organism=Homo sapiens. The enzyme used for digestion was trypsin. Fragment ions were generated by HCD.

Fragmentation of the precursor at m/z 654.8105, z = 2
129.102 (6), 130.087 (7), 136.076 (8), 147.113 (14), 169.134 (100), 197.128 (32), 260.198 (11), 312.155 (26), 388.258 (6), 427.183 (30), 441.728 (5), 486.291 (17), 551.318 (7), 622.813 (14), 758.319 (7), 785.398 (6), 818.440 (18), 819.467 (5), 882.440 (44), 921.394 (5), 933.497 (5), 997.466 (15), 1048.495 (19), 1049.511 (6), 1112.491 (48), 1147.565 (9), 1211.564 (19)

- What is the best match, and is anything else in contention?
  PVDDPSM(+15.99)YQLK - high

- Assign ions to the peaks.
  147.113 = y1+, 260.198 = y2+, 388.258 = y3+, 551.318 = y4+, 882.440 = y7+, 441.728 = y7++, 997.466 = y8+, 1112.491 = y9+, 1211.564 = y10+, 197.128 = b2+, 312.155 = b3+, 427.183 = b4+, 129.102 = y1-H2O+, 130.087 = y1-NH3+, 818.440 = y7-CH4SO+, 1048.495 = y9-CH4SO+, 1147.565 = y10-CH4SO+, 169.134 = a2+, 622.813 = prec-CH4SO++, 136.076 = immonium Y

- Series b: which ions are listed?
  b2, b3 and b4.

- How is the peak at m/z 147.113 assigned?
  m/z 147.113 represents y1+, namely the last residue (K), charge 1+.